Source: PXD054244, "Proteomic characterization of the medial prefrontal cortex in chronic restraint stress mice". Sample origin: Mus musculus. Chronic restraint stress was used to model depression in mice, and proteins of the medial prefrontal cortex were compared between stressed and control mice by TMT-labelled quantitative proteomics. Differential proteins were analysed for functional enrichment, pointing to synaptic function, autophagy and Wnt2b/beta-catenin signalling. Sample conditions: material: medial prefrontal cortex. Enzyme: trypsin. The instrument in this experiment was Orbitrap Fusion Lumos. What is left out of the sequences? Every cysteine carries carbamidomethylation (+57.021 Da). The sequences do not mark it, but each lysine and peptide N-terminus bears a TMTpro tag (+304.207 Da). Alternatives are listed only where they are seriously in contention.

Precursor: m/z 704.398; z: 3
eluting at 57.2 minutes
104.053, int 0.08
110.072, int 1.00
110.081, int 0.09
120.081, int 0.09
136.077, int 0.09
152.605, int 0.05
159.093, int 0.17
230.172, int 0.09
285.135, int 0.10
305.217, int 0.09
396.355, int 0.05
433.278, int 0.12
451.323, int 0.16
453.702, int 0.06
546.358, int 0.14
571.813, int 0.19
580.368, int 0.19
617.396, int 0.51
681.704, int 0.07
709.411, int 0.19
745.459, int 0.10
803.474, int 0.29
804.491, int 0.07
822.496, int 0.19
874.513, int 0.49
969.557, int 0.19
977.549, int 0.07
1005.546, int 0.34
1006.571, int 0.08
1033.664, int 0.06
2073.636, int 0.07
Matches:
* QLAWAMHFLEEK [99%]
Molecular formula: C86[13C]14H153N19[15N]4O24S
Calculated monoisotopic mass: 2110.1531 Da
Share of listed intensity explained: 84%
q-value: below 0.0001
From protein: Tyrosine-protein kinase JAK2 (Jak2, Q62120)
Species: Mus musculus
Residues whose order the peaks leave open: none
Assignments: y1 +K = 451.323 | y2 +E = 580.368 | y3 +E = 709.411 | y4 +L = 822.496 | y5 +F = 969.557 | b1 +Q = 433.278 | b2 +L = 546.358 | b3 +A = 617.396 | b4 +W = 803.474 | b5 +A = 874.513 | b6 +M = 1005.546 | b7(2+) +H = 571.813 | y4-H2O = 804.491 | int. HF = 285.135 | imm(M) = 104.053 | imm(H) = 110.072 | imm(F) = 120.081 | imm(W) = 159.093 | cleaved tag = 305.217